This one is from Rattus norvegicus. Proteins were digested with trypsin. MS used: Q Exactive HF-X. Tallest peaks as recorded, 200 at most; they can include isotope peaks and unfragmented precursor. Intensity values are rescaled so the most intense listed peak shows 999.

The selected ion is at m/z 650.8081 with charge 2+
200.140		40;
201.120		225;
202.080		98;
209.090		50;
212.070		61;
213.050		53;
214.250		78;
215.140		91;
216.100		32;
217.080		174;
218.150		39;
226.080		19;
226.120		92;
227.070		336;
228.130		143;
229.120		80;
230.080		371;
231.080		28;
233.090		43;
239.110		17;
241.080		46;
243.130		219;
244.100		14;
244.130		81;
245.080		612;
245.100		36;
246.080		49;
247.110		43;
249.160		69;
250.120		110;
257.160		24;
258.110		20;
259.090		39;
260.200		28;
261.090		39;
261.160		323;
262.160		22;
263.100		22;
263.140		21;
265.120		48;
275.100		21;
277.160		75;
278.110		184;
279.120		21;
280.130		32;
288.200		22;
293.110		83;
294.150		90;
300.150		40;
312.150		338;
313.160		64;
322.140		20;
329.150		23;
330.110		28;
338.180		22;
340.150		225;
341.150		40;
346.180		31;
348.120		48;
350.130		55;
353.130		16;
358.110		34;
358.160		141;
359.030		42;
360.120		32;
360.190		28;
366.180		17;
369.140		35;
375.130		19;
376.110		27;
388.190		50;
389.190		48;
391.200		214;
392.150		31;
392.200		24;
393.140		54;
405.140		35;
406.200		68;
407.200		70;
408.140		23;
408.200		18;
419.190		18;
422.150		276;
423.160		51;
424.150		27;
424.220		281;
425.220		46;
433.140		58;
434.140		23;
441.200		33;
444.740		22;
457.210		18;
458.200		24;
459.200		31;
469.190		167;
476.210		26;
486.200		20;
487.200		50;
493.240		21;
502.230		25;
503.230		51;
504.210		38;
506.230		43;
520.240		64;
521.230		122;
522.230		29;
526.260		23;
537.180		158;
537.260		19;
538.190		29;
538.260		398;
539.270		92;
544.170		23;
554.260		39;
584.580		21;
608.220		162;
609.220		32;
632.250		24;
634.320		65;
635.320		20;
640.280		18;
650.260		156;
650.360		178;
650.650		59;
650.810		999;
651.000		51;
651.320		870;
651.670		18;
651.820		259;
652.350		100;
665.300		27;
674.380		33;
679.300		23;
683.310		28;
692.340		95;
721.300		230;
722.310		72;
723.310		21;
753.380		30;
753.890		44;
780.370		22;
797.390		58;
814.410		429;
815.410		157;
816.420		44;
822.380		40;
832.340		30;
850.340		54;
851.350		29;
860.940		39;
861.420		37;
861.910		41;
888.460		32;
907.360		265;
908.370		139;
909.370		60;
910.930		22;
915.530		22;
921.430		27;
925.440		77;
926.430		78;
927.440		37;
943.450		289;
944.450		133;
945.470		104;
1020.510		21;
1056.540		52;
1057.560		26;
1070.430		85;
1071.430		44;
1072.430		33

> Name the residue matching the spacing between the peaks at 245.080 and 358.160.
The separation is 113.080, consistent with leucine or isoleucine (L/I) at residue mass 113.084.

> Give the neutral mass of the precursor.
1299.602 Da = 2 × (m/z − 1.00728).

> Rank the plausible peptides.
EDIEYLNYNK (almost certain)

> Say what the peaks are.
217.080 a2
227.070 b2-H2O
244.130 y2-NH3
245.080 b2
261.160 y2
340.150 b3-H2O
341.150 b3-H2O M+1
358.160 b3
388.190 internal-IEY-H2O
391.200 internal-YLN
392.200 internal-YLN M+1
406.200 internal-IEY
407.200 y3-NH3
408.200 y3-NH3 M+1
424.220 y3
425.220 y3 M+1
469.190 b4-H2O
487.200 b4
520.240 internal-EYLN
521.230 y4-NH3
522.230 y4-NH3 M+1
538.260 y4
554.260 internal-YLNY
632.250 b5-H2O
634.320 y5-NH3
635.320 y5-NH3 M+1
650.810 p²⁺
797.390 y6-NH3
814.410 y6
815.410 y6 M+1
816.420 y6 M+2
925.440 y7-H2O
926.430 y7-NH3
927.440 y7-NH3 M+1
943.450 y7
944.450 y7 M+1
1056.540 y8

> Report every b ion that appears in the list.
b2, b3 and b4.

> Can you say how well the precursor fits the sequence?
That is an error of +2.6 ppm, since the calculated m/z is 650.8064.

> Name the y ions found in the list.
y2, y3, y4, y6, y7 and y8.

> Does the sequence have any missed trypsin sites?
Zero missed sites.